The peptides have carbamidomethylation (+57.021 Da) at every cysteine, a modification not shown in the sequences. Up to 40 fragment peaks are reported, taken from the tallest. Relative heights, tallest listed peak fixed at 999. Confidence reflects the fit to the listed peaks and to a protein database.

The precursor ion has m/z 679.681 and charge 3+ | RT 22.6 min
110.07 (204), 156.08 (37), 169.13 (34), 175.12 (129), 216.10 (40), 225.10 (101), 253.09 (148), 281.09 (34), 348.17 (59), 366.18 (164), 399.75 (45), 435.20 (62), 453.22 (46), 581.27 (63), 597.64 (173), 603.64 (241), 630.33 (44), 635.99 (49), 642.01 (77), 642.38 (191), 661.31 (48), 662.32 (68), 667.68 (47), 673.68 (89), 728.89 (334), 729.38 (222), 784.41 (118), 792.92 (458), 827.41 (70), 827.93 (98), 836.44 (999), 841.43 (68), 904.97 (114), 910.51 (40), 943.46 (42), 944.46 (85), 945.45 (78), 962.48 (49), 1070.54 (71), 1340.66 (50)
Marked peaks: 836.44 -> y15^2, 792.92 -> y14^2, 728.89 -> y13^2, 110.07 -> imm. H, 366.18 -> b3, 253.09 -> DH internal, 175.12 -> y1, 784.41 -> y14-NH3^2, 904.97 -> y16^2, 827.93 -> y15-NH3^2, 673.68 -> prec-H2O^3, 1070.54 -> y9-NH3, 662.32 -> b6-H2O, 581.27 -> b5, 435.20 -> b4-H2O, 348.17 -> b3-H2O, 1340.66 -> y12-NH3, 962.48 -> y17^2, 453.22 -> b4, 399.75 -> y7^2, 216.10 -> SQ internal, 910.51 -> y8-NH3
Proposed peptides:
1. IDHSQVGNVCERPTVVAR (prob. 0.90)
Modified residues: only the fixed ones; Chemical formula: C84H141N29O28S; Share of listed intensity explained: 68%; Observed mass: 2036.021 Da; Stretches of unproven order: V6-E11, R12-A17

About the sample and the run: Digestion enzyme: trypsin. Data acquired on LTQ Orbitrap.